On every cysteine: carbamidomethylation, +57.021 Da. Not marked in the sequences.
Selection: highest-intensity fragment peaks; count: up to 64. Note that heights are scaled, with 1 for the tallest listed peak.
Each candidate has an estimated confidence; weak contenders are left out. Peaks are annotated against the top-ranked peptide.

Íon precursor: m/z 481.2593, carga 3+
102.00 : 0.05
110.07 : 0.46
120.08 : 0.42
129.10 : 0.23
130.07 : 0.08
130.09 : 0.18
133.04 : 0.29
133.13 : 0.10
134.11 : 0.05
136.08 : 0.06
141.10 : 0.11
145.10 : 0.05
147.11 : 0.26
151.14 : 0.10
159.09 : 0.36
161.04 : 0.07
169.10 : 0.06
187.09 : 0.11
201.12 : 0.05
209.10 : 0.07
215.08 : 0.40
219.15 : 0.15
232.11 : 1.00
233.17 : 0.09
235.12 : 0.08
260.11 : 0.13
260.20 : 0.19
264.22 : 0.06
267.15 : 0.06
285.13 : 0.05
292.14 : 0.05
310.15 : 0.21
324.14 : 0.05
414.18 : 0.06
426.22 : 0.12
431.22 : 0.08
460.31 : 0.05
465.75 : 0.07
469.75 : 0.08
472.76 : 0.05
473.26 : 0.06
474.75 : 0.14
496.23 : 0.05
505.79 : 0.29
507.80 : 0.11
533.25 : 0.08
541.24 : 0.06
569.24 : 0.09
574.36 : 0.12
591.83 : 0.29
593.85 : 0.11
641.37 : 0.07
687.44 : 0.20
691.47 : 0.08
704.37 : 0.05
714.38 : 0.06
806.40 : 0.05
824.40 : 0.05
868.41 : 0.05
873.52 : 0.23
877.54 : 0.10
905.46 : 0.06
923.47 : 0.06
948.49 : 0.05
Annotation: 147.11 [y1 +K], 260.20 [y2 +L], 460.31 [y4 +TV], 574.36 [y5 +N], 687.44 [y6 +L], 873.52 [y7 +W], 505.79 [y8^2 +H], 591.83 [y10^2 +TA], 641.37 [y11^2 +V], 260.11 [b2 +CV], 285.13 [b5^2 +TAH], 868.41 [b7 +WL], 129.10 [y1-H2O], 130.09 [y1-NH3], 414.18 [b4-H2O], 533.25 [b9-H2O^2], 133.04 [a1], 232.11 [a2], 201.12 [int VT], 209.10 [int AH], 292.14 [int TAH-H2O], 310.15 [int TAH], 324.14 [int HW], 496.23 [int TAHW], 110.07 [imm(H)], 159.09 [imm(W)]
Possible peptides:
- CVTAHWLNTVLK | 0.99
Share of listed intensity explained: 58%
Backbone bonds with an ion: 9 of 11
Protein match: PAX-interacting protein 1 (PAXIP1, Q6ZW49)
Protein positions: 671-682
Protein's organism: Homo sapiens

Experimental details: The sample was obtained from Homo sapiens. Sample conditions: extract: whole proteome; method: triplex SILAC (light/medium/heavy), basic reversed-phase fractionation, Q Exactive; silac mix: light DMSO, medium lenalidomide 1 uM, heavy lenalidomide 10 uM; fraction: 01. Protein digestion was performed with trypsin. The technique used to fragment the peptides was HCD.